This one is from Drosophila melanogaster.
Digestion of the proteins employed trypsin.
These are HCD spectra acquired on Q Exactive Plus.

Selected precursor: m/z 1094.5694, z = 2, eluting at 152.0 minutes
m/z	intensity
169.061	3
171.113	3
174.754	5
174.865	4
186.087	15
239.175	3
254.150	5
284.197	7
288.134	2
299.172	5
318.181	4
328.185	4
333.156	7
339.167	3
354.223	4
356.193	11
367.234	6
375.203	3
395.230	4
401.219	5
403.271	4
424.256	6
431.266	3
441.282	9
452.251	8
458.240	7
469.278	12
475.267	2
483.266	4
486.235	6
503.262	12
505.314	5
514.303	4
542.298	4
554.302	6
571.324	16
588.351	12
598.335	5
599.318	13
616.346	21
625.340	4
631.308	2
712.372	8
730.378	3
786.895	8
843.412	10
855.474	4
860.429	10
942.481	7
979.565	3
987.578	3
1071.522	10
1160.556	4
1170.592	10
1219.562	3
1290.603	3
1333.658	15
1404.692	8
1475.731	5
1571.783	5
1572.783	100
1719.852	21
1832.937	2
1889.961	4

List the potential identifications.
* GQIGLFPAAYVEVMSAAEAQK(+8.01) (firm)

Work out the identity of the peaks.
169.061: b2-NH3 | 171.113: internal IG | 186.087: b2 | 284.197: internal IGL | 299.172: b3 | 318.181: internal GLF | 328.185: internal VEV | 339.167: b4-NH3 | 354.223: y3 | 356.193: b4 | 431.266: internal IGLF | 441.282: a5 | 452.251: b5-NH3 | 469.278: b5 | 483.266: y4 | 554.302: y5 | 588.351: a6 | 598.335: b6-H2O | 599.318: b6-NH3 | 616.346: b6 | 625.340: y6 | 631.308: internal PAAYVE | 712.372: y7 | 786.895: y15^2+ | 843.412: y8 | 855.474: b9 | 860.429: y16^2+ | 942.481: y9 | 1071.522: y10 | 1170.592: y11 | 1333.658: y12 | 1404.692: y13 | 1475.731: y14 | 1572.783: y15 | 1719.852: y16 | 1832.937: y17 | 1889.961: y18

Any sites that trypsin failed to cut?
None were missed.